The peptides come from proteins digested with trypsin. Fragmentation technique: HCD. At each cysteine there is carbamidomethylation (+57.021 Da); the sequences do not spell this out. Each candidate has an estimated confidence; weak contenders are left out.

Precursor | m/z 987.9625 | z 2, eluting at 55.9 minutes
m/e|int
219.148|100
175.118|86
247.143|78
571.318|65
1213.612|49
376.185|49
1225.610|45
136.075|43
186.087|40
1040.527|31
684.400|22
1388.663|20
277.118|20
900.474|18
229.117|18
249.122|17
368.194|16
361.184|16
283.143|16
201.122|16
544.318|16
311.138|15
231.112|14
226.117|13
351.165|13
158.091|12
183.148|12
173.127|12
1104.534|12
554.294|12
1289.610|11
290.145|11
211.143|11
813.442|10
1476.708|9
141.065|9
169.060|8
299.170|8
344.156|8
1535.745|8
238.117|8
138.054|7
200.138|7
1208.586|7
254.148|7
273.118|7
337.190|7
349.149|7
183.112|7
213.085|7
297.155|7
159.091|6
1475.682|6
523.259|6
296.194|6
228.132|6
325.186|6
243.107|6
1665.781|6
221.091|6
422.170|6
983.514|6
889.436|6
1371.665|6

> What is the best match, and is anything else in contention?
#1 FVEFYGQGM(+15.99)SELPLADR (prob. 99%)

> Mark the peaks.
Imm-Y 136.08
y1-17 158.09
y1 175.12
int. LP-28 183.15
int. GQ 186.09
int. VE-28 201.12
int. LP 211.14
a2 219.15
int. YG 221.09
int. VE 229.12
int. GQG 243.11
b2 247.14
int. EF-28 249.12
y2-17 273.12
int. EF 277.12
int. FY-28 283.14
y2 290.15
int. FY 311.14
y3-17 344.16
int. YGQ 349.15
y3 361.18
b3 376.19
y5-17 554.29
y5 571.32
y6 684.40
y7 813.44
y8 900.47
y9-64 983.51
y10-64 1040.53
y10 1104.53
y12-64 1225.61
y12 1289.61
y14-64 1535.75